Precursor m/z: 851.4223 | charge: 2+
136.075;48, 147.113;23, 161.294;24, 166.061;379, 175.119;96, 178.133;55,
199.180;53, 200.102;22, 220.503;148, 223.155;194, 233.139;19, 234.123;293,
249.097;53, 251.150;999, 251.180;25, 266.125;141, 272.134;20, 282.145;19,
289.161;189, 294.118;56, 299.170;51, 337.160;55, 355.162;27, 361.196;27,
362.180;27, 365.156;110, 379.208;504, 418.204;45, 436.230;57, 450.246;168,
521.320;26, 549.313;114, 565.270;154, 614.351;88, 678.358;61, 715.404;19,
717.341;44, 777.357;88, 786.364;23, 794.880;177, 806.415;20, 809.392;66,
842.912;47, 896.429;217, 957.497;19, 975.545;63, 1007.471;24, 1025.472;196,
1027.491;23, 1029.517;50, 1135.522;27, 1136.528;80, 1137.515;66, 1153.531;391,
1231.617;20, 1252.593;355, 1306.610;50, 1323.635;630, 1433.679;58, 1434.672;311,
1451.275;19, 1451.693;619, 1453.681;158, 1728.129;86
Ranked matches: {"IHQAVQESMIFENR": "99%"}
Calculated mass: 1700.8304 Da | Mass error: -0.2 ppm | Intensity explained: 75% | Backbone bonds with an ion: 13 of 13 | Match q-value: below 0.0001 | Protein match: Alpha-actinin, sarcomeric (Actn, P18091) | Residues: 723-736 | Order not fixed by the main ion series: none
Matched peaks:
175.119: y1
200.102: int QA
223.155: a2
233.139: b2-H2O
251.150: b2
266.125: int HQ
272.134: y2-NH3
289.161: y2
299.170: int QAV
337.160: int HQA
361.196: b3-H2O
362.180: b3-NH3
379.208: b3
418.204: y3
436.230: int HQAV
450.246: b4
521.320: a5
549.313: b5
565.270: y4
678.358: y5
717.341: y12-H2O++
786.364: y13-NH3++
794.880: y13++
806.415: b7
809.392: y6
842.912: prec-NH3++
896.429: y7
1025.472: y8
1135.522: y9-H2O
1153.531: y9
1252.593: y10
1306.610: y11-NH3
1323.635: y11
1433.679: y12-H2O
1434.672: y12-NH3
1451.693: y12

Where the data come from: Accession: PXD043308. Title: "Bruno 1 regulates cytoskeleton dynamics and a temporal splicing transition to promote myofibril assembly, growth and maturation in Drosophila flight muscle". The specimen is from Drosophila melanogaster. The sample: material: flight muscle. The proteins were cleaved with trypsin. Instrument = Q Exactive HF; fragmentation = HCD.